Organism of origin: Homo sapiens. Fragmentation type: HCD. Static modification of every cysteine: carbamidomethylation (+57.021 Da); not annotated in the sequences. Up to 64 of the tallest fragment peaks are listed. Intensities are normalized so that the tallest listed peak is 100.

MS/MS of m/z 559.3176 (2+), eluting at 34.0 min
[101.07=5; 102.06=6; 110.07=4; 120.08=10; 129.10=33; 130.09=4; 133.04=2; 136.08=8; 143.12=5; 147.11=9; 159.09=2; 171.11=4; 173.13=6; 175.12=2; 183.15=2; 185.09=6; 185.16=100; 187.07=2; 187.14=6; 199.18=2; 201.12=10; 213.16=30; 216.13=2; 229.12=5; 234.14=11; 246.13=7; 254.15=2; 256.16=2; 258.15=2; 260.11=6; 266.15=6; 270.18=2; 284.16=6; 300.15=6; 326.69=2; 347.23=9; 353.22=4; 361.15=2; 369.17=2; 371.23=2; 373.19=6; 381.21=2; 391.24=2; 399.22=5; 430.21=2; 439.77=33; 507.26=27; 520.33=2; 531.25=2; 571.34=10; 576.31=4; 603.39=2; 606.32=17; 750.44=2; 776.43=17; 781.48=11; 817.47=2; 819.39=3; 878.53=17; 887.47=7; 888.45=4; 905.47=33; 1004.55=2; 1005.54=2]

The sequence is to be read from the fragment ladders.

For the precursor at m/z 559.3176 in charge state 2+, the neutral mass is 1116.621 Da.

Reading from the C-terminal end, the y series starts at water plus a proton (19.018):
y1 147.11: +128.09 = K
y2 234.14: +87.03 = S
y3 347.23: +113.09 = L/I
y4 507.26: +160.03 = C(+57.02)
y5 606.32: +99.06 = V
y7 776.43: +170.11 = a gap that may be A + V, or G + L/I (this step gives no order)
y8 905.47: +129.04 = E
What is left from the last y ion to MH+: 212.16 = a gap that may be L/I + V (this step gives no order)

For the b series, read from the N-terminus and start from a proton (1.007):
b2 213.16: +212.15 = a gap that may be L/I + V (this step gives no order)
b(n) 399.22: +186.06 = a gap that may be W, or A + D, or E + G (this step gives no order)

Across the two ladders, b 399.22 to the complement of y 776.43: 57.01 = G
Across the two ladders, b 399.22 to the complement of y 606.32: 113.10 = L/I

Combined: {212.15}EGLVCLSK. These steps give only the mass of each gap. Any L could be I.

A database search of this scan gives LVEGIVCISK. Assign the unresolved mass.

Gap 212.15 -> LV (212.152)
Its calculated mass is 1116.621 Da, and the precursor gives 1116.621.

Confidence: firm, 99%
Fragment matches:
147.11,y1 +K
234.14,y2 +S
347.23,y3 +I
507.26,y4 +C
606.32,y5 +V
776.43,y7 +GI
905.47,y8 +E
213.16,b2 +LV
399.22,b4 +EG
129.10,y1-H2O
130.09,y1-NH3
216.13,y2-H2O
381.21,b4-H2O
185.16,a2
371.23,a4
143.12,int(GI-CO)
171.11,int(GI)
173.13,int(IS-CO)
187.07,int(EG)
201.12,int(IS)
229.12,int(VE)
260.11,int(VC)
270.18,int(GIV)
300.15,int(EGI)
361.15,int(CIS)
373.19,int(IVC)
430.21,int(GIVC)
102.06,imm(E)
133.04,imm(C(cam))